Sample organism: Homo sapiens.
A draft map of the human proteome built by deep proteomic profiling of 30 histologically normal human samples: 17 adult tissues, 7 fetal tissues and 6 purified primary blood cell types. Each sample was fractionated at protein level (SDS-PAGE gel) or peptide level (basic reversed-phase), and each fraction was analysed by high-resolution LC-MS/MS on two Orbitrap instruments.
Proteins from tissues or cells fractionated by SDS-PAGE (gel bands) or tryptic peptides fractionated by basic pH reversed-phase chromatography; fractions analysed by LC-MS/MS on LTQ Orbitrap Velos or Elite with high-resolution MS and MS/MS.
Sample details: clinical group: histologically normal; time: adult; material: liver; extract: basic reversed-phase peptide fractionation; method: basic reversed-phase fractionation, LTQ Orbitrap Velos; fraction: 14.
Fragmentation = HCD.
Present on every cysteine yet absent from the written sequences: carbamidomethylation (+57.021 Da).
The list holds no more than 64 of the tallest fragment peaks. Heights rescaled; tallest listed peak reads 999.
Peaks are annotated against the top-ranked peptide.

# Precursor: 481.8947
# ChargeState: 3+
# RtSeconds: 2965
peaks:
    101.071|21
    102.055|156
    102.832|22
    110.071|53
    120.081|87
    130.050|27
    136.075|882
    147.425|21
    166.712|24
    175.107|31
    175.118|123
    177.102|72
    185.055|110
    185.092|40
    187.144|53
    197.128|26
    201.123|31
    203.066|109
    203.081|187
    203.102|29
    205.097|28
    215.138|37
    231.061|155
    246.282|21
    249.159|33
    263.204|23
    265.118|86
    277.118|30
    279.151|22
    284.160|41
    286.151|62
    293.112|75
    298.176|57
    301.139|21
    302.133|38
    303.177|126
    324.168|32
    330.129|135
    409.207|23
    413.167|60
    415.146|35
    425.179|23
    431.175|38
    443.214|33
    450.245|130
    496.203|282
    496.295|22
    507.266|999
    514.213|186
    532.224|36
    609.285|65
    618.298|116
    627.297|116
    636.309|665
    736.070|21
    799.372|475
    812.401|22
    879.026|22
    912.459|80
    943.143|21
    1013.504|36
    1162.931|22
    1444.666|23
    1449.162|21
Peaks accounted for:
  101.071 Q immonium
  102.055 E immonium
  120.081 F immonium
  136.075 Y immonium
  175.107 internal TT-CO
  175.118 y1
  177.102 internal GF-CO
  185.092 internal TT-H2O
  187.144 internal TL-CO
  197.128 internal TL-H2O
  201.123 internal VT
  203.066 a2
  203.102 internal TT
  205.097 internal GF
  215.138 internal TL
  231.061 b2
  265.118 internal YE-CO
  286.151 y2-NH3
  293.112 internal YE
  302.133 a3
  303.177 y2
  330.129 b3
  413.167 b4-H2O
  431.175 b4
  450.245 y3
  507.266 y4
  514.213 b5-H2O
  532.224 b5
  618.298 y5-H2O
  627.297 b6-H2O
  636.309 y5
  799.372 y6
  912.459 y7
  1013.504 y8
Plausible peptides:
- DDVTTLYEGFQR	0.99
Elemental formula: C63H94N16O23
Precursor mass error: -3.8 ppm
Intensity explained: 80%
Cleavages seen: 10 of 11